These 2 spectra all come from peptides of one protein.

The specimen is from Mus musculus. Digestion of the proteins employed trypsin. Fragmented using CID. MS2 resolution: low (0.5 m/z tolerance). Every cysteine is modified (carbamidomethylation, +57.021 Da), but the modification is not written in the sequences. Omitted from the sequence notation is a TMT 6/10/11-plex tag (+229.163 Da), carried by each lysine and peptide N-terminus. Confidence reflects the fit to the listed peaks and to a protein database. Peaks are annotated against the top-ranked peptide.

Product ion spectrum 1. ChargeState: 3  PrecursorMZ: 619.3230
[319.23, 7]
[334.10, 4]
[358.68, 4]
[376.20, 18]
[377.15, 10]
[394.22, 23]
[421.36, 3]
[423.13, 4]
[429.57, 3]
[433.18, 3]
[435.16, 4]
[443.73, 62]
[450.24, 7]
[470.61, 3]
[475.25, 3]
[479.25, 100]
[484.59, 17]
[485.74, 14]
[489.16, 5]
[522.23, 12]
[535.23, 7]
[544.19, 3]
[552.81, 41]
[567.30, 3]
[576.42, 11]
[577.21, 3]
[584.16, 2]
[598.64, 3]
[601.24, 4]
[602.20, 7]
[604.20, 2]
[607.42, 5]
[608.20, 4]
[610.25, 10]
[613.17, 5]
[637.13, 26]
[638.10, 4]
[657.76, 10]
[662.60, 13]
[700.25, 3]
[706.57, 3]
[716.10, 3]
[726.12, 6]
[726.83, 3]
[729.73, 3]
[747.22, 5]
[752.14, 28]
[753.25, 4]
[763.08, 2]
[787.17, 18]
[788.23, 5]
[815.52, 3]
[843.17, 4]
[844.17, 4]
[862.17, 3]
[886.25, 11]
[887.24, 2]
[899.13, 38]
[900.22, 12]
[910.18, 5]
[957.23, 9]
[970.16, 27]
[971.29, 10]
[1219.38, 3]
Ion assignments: y5 637.13; y6 +D 752.14; y7 +F 899.13; y7++ 450.24; y8 +A 970.16; y9++ +V 535.23; b3 +SWV 602.20; b4 +N 716.10; b5 +A 787.17; b5++ 394.22; b6 +V 886.25; b6++ 443.73; b7 +A 957.23; b7++ 479.25; b8++ +F 552.81; b9 +D 1219.38; b9++ 610.25; b3-H2O 584.16; y5 isotope 638.10; y6 isotope 753.25; b5 isotope 788.23; b6 isotope 887.24; y7 isotope 900.22; y8 isotope 971.29
Hits: {"SWVNAVAFDPYTTR": "99%"}

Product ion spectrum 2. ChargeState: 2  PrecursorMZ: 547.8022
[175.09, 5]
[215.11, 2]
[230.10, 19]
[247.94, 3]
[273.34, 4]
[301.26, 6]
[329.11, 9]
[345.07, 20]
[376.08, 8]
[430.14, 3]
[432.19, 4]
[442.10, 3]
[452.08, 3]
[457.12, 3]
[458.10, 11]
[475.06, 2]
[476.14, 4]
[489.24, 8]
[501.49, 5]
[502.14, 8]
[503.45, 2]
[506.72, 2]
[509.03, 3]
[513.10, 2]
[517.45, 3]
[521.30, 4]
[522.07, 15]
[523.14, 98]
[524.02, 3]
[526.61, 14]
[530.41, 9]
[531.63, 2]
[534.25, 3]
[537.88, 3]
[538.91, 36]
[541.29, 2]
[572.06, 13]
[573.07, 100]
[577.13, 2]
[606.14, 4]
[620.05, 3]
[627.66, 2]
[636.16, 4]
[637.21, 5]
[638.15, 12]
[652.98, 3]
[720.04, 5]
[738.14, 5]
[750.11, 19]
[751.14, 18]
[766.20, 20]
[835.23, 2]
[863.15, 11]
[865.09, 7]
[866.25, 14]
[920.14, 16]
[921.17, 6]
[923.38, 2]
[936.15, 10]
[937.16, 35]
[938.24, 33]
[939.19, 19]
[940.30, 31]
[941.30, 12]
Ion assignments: y1 +R 175.09; y3 +LG 345.07; y4++ +N 230.10; y5 +F 606.14; y6 +C 766.20; b1 +V 329.11; b2 +C 489.24; b3 +F 636.16; b4 +N 750.11; b5 +L 863.15; b6 +G 920.14; y4-NH3 442.10; precursor-H2O++ 538.91; b6 isotope 921.17
Hits: {"VCFNLGR": "98%"}

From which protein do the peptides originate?
Dystrophia myotonica WD repeat-containing protein (Dmwd, Q08274).

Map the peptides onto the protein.
VCFNLGR (123-129), SWVNAVAFDPYTTR (366-379).

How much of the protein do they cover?
3% coverage, from 21 of 665 residues.